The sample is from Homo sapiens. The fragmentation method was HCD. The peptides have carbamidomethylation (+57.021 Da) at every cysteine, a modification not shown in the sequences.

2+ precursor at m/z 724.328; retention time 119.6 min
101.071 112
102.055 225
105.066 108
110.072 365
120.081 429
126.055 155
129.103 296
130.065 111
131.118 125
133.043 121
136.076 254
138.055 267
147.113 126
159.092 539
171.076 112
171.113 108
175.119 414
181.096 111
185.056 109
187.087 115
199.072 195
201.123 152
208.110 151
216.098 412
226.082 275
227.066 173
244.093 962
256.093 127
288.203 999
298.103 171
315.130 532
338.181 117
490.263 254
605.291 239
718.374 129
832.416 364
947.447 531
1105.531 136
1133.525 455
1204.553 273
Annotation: 102.055 = imm E, 159.092 = imm W, 175.119 = y(1), 216.098 = a(2), 226.082 = b(2)-H2O, 227.066 = b(2)-NH3, 244.093 = b(2), 288.203 = y(2), 298.103 = b(3)-NH3, 315.130 = b(3), 490.263 = y(4), 605.291 = y(5), 718.374 = y(6), 832.416 = y(7), 947.447 = y(8), 1133.525 = y(9), 1204.553 = y(10)
Best candidate: NEAWDNLDSDIR
P(correct): 99%
Molecular formula: C60H90N18O24; Monoisotopic mass: 1446.6375 Da; Cleavages seen: 9 of 11; Organism: Homo sapiens; Order taken from the database: N1-E2, S9-D10